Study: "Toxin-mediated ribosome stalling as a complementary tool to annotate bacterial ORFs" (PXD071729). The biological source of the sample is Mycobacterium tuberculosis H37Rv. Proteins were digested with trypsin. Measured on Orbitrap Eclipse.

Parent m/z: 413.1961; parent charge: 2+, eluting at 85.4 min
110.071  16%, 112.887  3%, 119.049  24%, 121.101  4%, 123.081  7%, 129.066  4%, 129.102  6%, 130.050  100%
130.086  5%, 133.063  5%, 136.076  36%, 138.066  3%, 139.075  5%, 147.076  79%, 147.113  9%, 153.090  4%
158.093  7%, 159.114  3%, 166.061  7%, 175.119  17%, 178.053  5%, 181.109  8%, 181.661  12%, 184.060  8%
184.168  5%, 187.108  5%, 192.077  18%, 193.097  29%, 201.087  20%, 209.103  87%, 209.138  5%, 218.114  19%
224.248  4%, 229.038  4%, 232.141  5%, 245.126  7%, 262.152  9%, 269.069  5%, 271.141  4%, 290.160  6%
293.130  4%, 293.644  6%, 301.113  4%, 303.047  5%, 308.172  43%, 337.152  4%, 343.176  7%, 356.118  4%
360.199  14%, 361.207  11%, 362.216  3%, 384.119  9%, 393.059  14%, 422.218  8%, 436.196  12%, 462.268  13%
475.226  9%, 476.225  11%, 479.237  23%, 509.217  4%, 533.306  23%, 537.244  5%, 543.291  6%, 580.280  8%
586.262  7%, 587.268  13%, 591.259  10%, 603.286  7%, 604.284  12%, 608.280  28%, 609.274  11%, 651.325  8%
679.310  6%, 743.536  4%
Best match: AHVNGEAQ (prob. 0.99)
Modified residues: none
Formula: C33H52N12O13
Matched intensity: 49%
Backbone bonds with an ion: 6 of 7
From protein: ATP-dependent Clp protease proteolytic subunit 1 (clpP1, P9WPC5)
Species: Mycobacterium tuberculosis
Order taken from the database: A1-H2
Explained peaks:
y1: 147.076
y2: 218.114
b2: 209.103
b3: 308.172
b4: 422.218
b5: 479.237
b6: 608.280
b7: 679.310
y1-H2O: 129.066
y1-NH3: 130.050
y2-NH3: 201.087
b3-H2O: 290.160
b6-NH3: 591.259
a2: 181.109
a7: 651.325
VNG internal: 271.141
NGE internal: 301.113
immonium H: 110.071